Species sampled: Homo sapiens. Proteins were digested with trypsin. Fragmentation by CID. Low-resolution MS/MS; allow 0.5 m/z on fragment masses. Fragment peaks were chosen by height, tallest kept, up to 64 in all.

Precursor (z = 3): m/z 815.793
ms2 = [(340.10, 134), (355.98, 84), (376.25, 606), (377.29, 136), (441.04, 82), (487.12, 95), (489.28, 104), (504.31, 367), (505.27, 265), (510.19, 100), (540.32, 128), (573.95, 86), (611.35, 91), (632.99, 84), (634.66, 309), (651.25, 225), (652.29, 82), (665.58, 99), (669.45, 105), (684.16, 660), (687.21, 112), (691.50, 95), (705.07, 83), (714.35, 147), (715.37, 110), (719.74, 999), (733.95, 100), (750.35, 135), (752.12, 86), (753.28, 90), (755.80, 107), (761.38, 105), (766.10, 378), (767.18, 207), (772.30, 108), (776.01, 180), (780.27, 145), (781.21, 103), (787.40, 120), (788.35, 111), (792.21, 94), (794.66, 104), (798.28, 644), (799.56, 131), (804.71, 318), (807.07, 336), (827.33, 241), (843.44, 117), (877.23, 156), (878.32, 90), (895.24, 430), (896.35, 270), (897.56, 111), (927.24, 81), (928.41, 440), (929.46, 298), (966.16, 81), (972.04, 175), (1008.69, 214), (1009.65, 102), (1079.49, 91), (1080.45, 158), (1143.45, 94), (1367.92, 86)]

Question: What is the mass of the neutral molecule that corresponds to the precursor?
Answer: 2444.357 Da. Working: subtract the proton mass 1.00728 from the m/z, then multiply by 3.

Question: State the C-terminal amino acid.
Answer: K, lysine.

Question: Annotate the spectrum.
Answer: y1 376.25; y2 504.31; y3 651.25; y4 766.10; y5 895.24; y7 1079.49; y7^2+ 540.32; b4 714.35; b5 827.33; b6 928.41; b9^2+ 634.66; b10^2+ 684.16; b11^2+ 719.74; b12^2+ 776.01; y2-NH3 487.12; y5-H2O 877.23; y1 iso1 377.29; y3 iso1 652.29; y4 iso1 767.18; y5-H2O iso1 878.32; y5 iso1 896.35; b6 iso1 929.46

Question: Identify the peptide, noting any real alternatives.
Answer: (+229.16)-EEIILTPIEVAIEDM(+15.99)QK(+229.16) - 0.99